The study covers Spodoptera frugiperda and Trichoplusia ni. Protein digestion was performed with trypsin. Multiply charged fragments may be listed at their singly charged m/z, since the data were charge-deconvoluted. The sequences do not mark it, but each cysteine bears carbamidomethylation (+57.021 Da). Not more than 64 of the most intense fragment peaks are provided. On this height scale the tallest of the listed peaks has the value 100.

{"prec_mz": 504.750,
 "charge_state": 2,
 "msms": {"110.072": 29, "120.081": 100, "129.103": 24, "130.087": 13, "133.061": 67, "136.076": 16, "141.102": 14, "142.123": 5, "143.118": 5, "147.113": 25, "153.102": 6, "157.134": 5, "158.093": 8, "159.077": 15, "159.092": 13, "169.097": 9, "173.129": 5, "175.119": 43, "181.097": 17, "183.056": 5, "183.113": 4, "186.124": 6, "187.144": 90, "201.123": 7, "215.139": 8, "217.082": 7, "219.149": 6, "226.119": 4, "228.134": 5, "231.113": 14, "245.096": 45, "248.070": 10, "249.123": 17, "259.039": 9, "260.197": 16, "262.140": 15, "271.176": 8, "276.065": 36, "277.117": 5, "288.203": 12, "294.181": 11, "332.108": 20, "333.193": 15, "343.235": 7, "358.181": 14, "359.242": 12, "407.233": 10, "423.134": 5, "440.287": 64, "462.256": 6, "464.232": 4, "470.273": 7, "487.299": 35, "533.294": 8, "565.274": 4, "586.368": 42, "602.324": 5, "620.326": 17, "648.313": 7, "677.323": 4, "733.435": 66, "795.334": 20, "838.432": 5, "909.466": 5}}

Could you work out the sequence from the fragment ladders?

The precursor has m/z 504.750 and charge 2+, which gives a neutral mass of 1007.485 Da.

y series, read from the C-terminus, beginning at water plus a proton (19.018):
y1 175.119: +156.101 = R
y2 288.203: +113.084 = L/I
y3 359.242: +71.039 = A
y4 487.299: +128.057 = Q
y5 586.368: +99.069 = V
y6 733.435: +147.067 = F
Step from the last y ion to MH+: 275.06 = a gap that could be C(+57.02) + D

b ladder as read from the N-terminus, with a proton (1.007) as the base:
b2 276.065: +275.058 = a gap that could be C(+57.02) + D
b3 423.134: +147.069 = F

Result: <275.058>FVQALR, incomplete where a mass is shown. Any L could be I.

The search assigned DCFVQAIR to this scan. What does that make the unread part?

DC[+57.0215] accounts for the 275.058 gap (calc. 275.058).
The whole peptide comes to 1007.486 Da, against 1007.485 measured.

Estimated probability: 99%
Marked peaks: y1 175.119 | y2 288.203 | y3 359.242 | y4 487.299 | y5 586.368 | y6 733.435 | b2 276.065 | b3 423.134 | y1-17 158.093 | y2-17 271.176 | y4-17 470.273 | a2 248.070 | F immonium 120.081